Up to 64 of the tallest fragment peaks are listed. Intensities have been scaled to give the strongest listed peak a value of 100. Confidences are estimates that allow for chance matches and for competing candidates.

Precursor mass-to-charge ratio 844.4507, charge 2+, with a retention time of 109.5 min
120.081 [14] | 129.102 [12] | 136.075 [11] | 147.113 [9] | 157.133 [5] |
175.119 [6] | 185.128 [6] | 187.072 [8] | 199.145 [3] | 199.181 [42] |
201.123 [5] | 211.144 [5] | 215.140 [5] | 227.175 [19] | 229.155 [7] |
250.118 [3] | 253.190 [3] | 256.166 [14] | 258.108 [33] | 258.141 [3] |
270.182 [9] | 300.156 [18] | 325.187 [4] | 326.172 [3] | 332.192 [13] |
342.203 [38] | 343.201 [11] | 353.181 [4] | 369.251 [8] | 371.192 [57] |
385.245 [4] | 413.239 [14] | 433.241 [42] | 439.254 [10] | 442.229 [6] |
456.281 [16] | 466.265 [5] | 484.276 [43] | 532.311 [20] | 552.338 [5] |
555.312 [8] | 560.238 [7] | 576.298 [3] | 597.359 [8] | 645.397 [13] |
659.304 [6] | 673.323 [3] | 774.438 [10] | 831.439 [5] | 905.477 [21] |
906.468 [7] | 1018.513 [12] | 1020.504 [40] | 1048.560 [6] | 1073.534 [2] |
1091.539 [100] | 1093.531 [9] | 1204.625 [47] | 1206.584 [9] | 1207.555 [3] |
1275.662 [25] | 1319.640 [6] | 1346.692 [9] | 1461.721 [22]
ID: LLDAAIADMELVTGQK
Match confidence: very strong
Also possible: none found
Molecular formula: C73H126N18O25S; Calculated mass: 1686.8862 Da; Precursor mass error: +0.4 ppm; Share of listed intensity explained: 78%; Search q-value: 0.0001
Peak identities: y1 147.113, y3 332.192, y4 433.241, y5 532.311, y6 645.397, y7 774.438, y8 905.477, y9 1020.504, y10 1091.539, y11 1204.625, y12 1275.662, y13 1346.692, y14 1461.721, b2 227.175, b3 342.203, b4 413.239, b5 484.276, b6 597.359, y1-H2O 129.102, y10-H2O 1073.534, b5-H2O 466.265, a2 199.181, a4 385.245, a5 456.281, int(AI-CO) 157.133, int(AI) 185.128, int(DA) 187.072, int(VT) 201.123, int(AAI) 256.166, int(DAA) 258.108, int(LDA) 300.156, int(LDAA) 371.192

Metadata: Proteolysis: trypsin.